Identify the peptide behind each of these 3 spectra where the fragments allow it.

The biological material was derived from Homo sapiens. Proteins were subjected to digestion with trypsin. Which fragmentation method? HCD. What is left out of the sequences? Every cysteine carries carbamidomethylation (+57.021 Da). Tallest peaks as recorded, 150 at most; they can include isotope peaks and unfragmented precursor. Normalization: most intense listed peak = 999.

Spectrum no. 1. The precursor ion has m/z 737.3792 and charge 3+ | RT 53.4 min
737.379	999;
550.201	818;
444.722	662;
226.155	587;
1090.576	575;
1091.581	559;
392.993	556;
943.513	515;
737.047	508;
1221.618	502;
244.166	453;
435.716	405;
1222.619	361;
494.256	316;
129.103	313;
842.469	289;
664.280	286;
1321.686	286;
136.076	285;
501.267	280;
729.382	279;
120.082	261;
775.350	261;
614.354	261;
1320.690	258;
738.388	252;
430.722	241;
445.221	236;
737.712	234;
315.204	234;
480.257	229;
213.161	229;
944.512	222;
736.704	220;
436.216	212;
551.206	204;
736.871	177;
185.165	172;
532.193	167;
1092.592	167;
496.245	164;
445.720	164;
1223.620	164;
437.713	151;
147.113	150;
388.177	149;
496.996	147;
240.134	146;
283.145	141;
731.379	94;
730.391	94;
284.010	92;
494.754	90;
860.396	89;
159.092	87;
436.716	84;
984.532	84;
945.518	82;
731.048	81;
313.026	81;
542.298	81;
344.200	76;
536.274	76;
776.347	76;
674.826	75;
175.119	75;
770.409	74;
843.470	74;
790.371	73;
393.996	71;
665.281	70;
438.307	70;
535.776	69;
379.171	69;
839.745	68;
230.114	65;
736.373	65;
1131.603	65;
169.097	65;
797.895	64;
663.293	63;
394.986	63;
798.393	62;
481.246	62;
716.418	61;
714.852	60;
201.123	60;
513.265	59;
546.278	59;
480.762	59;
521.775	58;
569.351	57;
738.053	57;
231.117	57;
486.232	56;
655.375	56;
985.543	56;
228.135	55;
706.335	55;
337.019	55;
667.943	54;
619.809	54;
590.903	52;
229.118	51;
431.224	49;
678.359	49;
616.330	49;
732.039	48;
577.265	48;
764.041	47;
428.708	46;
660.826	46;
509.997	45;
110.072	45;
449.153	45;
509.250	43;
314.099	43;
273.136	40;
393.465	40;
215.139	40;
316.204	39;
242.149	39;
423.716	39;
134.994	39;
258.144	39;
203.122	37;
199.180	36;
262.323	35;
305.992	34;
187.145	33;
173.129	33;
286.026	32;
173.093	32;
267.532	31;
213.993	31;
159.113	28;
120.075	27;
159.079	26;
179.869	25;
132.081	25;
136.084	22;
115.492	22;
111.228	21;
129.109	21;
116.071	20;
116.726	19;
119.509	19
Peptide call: MSTMTPKIVMFTIDIGEAPK
Posterior probability: 99%
Not ruled out: -
Backbone bonds with an ion: 11 of 19 | Neutral mass: 2209.116 Da
Identified fragments: precursor^3 at 737.379; y2-H2O at 226.155; y10 at 1090.576; y10 13C at 1091.581; y9 at 943.513; y11 at 1221.618; y2 at 244.166; y11 13C at 1222.619; y1-H2O at 129.103; y8 at 842.469; y12 13C at 1321.686; y5 at 501.267; y7 at 729.382; imm F at 120.082; y6 at 614.354; y12 at 1320.690; precursor^3 13C at 737.712; y3 at 315.204; y9 13C at 944.512; y10 13C2 at 1092.592; y11 13C2 at 1223.620; y1 at 147.113; y7 13C at 730.391; y9 13C2 at 945.518; internal IVM at 344.200; y8 13C at 843.470; internal PKIV at 438.307; internal PKIVMF at 716.418; internal PKIVM at 569.351; precursor^3 13C2 at 738.053; y3 13C at 316.204

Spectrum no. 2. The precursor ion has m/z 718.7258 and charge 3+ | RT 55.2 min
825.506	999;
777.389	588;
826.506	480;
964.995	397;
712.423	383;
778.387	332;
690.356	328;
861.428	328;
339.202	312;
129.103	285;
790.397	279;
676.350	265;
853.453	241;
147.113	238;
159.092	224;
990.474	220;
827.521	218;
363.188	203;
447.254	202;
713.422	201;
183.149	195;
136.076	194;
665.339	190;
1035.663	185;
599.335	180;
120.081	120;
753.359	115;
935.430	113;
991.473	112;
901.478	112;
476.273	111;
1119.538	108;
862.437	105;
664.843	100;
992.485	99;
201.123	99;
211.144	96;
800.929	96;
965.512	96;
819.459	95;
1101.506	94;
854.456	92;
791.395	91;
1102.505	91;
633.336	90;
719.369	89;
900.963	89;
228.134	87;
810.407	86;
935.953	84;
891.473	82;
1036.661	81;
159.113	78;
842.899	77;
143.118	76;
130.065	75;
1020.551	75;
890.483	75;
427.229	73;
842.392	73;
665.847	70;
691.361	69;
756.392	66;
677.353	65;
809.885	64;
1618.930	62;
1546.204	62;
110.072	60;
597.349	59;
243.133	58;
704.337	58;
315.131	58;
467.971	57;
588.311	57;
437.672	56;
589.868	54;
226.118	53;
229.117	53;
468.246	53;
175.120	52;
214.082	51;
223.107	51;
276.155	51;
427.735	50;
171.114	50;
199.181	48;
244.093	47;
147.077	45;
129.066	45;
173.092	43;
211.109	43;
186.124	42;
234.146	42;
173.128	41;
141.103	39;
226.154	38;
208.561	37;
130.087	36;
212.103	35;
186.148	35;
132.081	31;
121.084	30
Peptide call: KLELDILPLQEANAELSEK with an M+1 precursor
Posterior probability: 65%
Not ruled out: KLELDILPLQ[+0.9840]EANAELSEK [20%]
The extra dalton could be deamidation or an isotope peak.
Neutral mass: 2153.156 Da (M+1 peak)
Identified fragments (top candidate): b7 at 825.506; b7 13C at 826.506; b6 at 712.423; y8 at 861.428; internal PLQ at 339.202; y1-H2O at 129.103; y7 at 790.397; y6 at 676.350; y1 at 147.113; y9 at 990.474; y3 at 363.188; b6 13C at 713.422; y12^2 13C at 665.339; b9 at 1035.663; b5 at 599.335; y9 13C at 991.473; y4 at 476.273; y8 13C at 862.437; y12^2 at 664.843; y9 13C2 at 992.485; y10-NH3 at 1101.506; y7 13C at 791.395; y10-NH3 13C at 1102.505; b9 13C at 1036.661; y12^2 13C2 at 665.847; y6 13C at 677.353; internal EAN at 315.131; internal PLQE at 468.246; y2 at 276.155; y3-H2O^2 at 173.092; b4-NH3^2 at 234.146; y1-NH3 at 130.087

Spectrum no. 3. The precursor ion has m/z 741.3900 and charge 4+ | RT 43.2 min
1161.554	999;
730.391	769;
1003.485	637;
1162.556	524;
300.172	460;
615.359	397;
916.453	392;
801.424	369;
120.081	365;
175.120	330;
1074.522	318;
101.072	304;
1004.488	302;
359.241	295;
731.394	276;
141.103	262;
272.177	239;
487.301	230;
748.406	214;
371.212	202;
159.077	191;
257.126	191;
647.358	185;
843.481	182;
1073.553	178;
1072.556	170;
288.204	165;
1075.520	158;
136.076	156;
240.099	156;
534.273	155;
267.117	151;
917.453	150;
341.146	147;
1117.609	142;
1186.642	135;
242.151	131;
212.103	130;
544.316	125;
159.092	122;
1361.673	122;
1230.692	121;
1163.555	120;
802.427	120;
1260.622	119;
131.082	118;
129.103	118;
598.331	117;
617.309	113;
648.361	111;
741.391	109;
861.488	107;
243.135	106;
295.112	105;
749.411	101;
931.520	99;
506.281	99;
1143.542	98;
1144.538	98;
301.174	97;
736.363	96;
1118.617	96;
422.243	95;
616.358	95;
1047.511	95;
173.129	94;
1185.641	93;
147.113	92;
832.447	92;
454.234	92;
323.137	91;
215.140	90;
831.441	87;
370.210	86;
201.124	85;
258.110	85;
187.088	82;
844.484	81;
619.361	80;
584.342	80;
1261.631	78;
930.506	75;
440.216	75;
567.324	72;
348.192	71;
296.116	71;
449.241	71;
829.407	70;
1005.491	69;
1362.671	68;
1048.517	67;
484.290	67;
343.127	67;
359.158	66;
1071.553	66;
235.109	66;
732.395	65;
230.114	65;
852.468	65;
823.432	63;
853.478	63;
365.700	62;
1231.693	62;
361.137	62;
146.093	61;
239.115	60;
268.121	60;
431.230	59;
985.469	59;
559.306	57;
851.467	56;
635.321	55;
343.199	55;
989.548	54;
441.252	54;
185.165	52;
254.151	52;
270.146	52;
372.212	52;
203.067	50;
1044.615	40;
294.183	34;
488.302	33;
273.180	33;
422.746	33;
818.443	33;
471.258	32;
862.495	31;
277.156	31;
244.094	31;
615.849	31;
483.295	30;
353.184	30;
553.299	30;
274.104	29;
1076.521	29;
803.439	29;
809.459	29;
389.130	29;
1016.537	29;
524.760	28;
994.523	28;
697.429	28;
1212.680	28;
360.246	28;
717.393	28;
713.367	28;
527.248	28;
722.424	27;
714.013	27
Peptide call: LWAYLTIQQLLEQTVSASDADQQALR with an M+1 precursor
Posterior probability: 85%
Not ruled out: -
Backbone bonds with an ion: 22 of 25 | Neutral mass: 2961.531 Da (M+1 peak)
Identified fragments: y11 at 1161.554; y6 at 730.391; y9 at 1003.485; y11 13C at 1162.556; b2 at 300.172; y5 at 615.359; y8 at 916.453; y7 at 801.424; y1 at 175.120; y10 at 1074.522; imm Q at 101.072; y9 13C at 1004.488; y3 at 359.241; y6 13C at 731.394; a2 at 272.177; y4 at 487.301; b6 at 748.406; b3 at 371.212; internal SA at 159.077; internal QQ at 257.126; b5 at 647.358; b7-H2O at 843.481; y2 at 288.204; y10 13C at 1075.520; imm Y at 136.076; internal EQ-H2O at 240.099; b4 at 534.273; y8 13C at 917.453; internal EQT-H2O at 341.146; b9 at 1117.609; internal IQ at 242.151; internal QT-H2O at 212.103; imm W at 159.092; y13 at 1361.673; b10 at 1230.692; y11 13C2 at 1163.555; y7 13C at 802.427; y12 at 1260.622; internal SA-CO at 131.082; y5-NH3 at 598.331; b5 13C at 648.361; b7 at 861.488; internal LE at 243.135; b6 13C at 749.411; a4 at 506.281; y11-H2O at 1143.542; y11-NH3 at 1144.538; b2 13C at 301.174; y14-H2O^2 at 736.363; b9 13C at 1118.617; y5 13C at 616.358; internal TV-CO at 173.129; internal LT at 215.140; internal IQQ at 370.210; internal TV at 201.124; internal EQ at 258.110; b7-H2O 13C at 844.484; a5 at 619.361; y12 13C at 1261.631; internal AYL at 348.192; internal AYLT at 449.241; y9 13C2 at 1005.491; y13 13C at 1362.671; internal EQT at 359.158; internal AY at 235.109; y6 13C2 at 732.395; internal QT at 230.114; y6^2 at 365.700; b10 13C at 1231.693; internal SASD at 361.137; y9-H2O at 985.469; internal TIQ at 343.199; b8 at 989.548; b3 13C at 372.212; internal SD at 203.067; y4 13C at 488.302; a2 13C at 273.180; internal TIQQ at 471.258; b7 13C at 862.495; internal YL at 277.156; internal DQ at 244.094; internal IQQL at 483.295; internal ASD at 274.104; y10 13C2 at 1076.521; internal SDAD at 389.130; b10-H2O at 1212.680; y3 13C at 360.246; y6-NH3 at 713.367